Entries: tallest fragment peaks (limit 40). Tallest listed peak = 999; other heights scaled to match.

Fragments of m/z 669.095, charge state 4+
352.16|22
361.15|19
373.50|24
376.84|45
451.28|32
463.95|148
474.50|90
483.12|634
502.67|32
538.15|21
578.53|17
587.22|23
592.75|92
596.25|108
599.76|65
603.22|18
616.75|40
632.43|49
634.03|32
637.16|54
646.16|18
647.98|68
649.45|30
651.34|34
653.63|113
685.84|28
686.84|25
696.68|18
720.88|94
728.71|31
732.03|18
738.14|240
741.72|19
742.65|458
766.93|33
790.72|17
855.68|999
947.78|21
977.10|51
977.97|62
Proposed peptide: [TMT6plex]-SGEATDGARPQALPEPM[Oxidation]QESK[TMT6plex] (confidence 90%)
Mods: a TMT 6/10/11-plex tag on the N-terminus, oxidation on M17 and a TMT 6/10/11-plex tag on K21
Chemical formula: C106[13C]8H187N29[15N]2O40S
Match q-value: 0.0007
Protein match: Chromogranin-A (CHGA, P10645)
Residues: 142-162
Protein's organism: Homo sapiens
Order not fixed by the main ion series: S1-A12, P14-E15, P16-K21
Peaks accounted for:
483.12 y(6)²⁺
596.25 y(8)²⁺
685.84 b(12)²⁺
742.65 b(13)²⁺
855.68 b(15)²⁺

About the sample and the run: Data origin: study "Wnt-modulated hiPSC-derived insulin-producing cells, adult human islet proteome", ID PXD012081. Species sampled: Homo sapiens. Enzyme: trypsin. The fragmentation method was CID, and the measurements were made on Orbitrap Fusion. Fragment masses are of low resolution, good to about 0.5 m/z.